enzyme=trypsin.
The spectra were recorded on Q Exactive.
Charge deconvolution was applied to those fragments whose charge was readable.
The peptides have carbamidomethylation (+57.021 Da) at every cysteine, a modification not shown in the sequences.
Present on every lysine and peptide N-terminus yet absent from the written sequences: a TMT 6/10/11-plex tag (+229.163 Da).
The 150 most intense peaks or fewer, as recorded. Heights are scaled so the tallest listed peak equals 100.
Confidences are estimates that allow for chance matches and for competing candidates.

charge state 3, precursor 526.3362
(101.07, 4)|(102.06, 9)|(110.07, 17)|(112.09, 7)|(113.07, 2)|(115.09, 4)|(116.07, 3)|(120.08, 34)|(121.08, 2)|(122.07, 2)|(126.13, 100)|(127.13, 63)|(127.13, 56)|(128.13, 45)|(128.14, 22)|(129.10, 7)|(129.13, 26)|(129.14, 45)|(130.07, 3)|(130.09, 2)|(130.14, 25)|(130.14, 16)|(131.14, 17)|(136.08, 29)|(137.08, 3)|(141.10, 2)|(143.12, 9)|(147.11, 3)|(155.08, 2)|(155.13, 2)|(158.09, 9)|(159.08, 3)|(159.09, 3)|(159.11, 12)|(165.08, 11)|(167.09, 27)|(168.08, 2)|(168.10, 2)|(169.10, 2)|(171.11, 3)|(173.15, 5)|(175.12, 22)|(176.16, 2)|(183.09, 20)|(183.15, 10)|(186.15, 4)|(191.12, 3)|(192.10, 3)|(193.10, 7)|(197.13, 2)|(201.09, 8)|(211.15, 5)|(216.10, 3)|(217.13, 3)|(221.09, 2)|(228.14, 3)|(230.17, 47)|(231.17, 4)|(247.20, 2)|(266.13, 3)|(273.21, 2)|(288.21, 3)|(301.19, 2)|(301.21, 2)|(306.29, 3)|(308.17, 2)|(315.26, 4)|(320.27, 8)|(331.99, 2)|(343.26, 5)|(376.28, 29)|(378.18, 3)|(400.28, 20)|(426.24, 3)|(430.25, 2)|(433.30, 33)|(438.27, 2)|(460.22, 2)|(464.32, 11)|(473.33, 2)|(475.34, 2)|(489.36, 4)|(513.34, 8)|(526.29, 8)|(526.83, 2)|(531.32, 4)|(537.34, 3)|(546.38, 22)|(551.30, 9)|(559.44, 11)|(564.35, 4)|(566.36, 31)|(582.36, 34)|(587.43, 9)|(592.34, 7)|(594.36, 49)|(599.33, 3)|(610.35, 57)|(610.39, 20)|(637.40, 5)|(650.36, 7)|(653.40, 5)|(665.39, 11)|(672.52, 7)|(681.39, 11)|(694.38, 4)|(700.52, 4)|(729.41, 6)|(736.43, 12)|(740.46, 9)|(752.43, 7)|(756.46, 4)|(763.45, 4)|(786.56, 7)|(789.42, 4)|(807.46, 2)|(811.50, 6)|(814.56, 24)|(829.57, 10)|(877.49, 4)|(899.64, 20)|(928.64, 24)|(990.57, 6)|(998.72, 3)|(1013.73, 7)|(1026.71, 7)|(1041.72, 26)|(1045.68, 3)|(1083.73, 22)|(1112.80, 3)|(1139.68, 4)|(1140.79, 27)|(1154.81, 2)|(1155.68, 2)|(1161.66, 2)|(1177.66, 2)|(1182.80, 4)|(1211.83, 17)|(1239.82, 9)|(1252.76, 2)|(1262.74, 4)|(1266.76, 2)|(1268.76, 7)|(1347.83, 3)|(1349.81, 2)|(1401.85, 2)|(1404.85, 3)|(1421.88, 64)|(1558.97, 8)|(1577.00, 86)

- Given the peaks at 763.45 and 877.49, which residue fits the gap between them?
  The residue matching the gap of 114.04 is asparagine (N), residue mass 114.04.

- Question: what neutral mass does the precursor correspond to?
  1575.987 Da, from (m/z − 1.00728) × 3.

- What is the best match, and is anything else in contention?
  KLNLVGVGYR
Est. probability: 99%
Other contenders: nothing close

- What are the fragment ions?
  - imm. R-NH3, 112.09
- tag reporter, 126.13
- tag reporter, 127.13
- tag reporter, 127.13
- tag reporter, 128.13
- tag reporter, 128.14
- tag reporter, 129.13
- tag reporter, 129.14
- tag reporter, 130.14
- tag reporter, 130.14
- tag reporter, 131.14
- imm. Y, 136.08
- imm. Y isotope, 137.08
- y1-NH3+, 158.09
- y1+, 175.12
- intact tag, 230.17
- intact tag isotope, 231.17
- y3-NH3+, 378.18
- b4++, 464.32
- y5+, 551.30
- a1+, 559.44
- b1+, 587.43
- y6+, 650.36
- a2+, 672.52
- b2+, 700.52
- y7+, 763.45
- a3+, 786.56
- b3+, 814.56
- y8+, 877.49
- y9+, 990.57
- a5+, 998.72
- b5+, 1026.71
- b6+, 1083.73
- a7+, 1154.81
- b7+, 1182.80
- a8+, 1211.83
- b8+, 1239.82
- prec+, 1577.00

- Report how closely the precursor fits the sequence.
  Taking 526.3362 as the calculated m/z, the error equals +0.1 ppm.